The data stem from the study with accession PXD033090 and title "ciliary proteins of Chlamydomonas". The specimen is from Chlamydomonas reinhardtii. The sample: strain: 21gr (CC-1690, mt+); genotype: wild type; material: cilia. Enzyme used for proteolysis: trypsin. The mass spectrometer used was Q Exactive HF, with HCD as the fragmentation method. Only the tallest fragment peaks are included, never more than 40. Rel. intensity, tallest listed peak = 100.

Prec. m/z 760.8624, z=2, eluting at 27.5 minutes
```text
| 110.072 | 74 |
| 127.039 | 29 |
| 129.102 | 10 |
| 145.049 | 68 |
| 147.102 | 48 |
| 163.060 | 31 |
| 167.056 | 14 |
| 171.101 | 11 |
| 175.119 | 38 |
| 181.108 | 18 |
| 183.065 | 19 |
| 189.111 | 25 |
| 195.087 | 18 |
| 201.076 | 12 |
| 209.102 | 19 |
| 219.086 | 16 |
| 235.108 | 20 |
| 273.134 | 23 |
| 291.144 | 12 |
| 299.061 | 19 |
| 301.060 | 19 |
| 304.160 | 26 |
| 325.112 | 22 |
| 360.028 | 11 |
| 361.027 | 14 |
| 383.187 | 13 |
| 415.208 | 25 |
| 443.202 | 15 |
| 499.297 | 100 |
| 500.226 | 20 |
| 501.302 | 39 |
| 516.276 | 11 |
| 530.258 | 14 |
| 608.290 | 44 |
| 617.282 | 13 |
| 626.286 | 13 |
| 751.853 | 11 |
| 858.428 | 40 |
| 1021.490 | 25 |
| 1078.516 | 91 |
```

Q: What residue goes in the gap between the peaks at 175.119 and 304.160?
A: The distance between the peaks is 129.041, which fits the residue mass of glutamate (E), 129.043.

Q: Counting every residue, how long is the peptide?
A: A total of 14 residues.

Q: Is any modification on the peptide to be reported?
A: No, none to report.

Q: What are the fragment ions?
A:
ion	m/z
y1	175.119
y2	304.160
y4	530.258
y5	617.282
y8	858.428
y9	1021.490
y10	1078.516
y11 2+	608.290
b2	235.108
b4	443.202
b5	500.226
a4	415.208
parent-H2O 2+	751.853
imm H	110.072

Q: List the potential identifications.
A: {"YAAHGYGALSPEER": 0.99}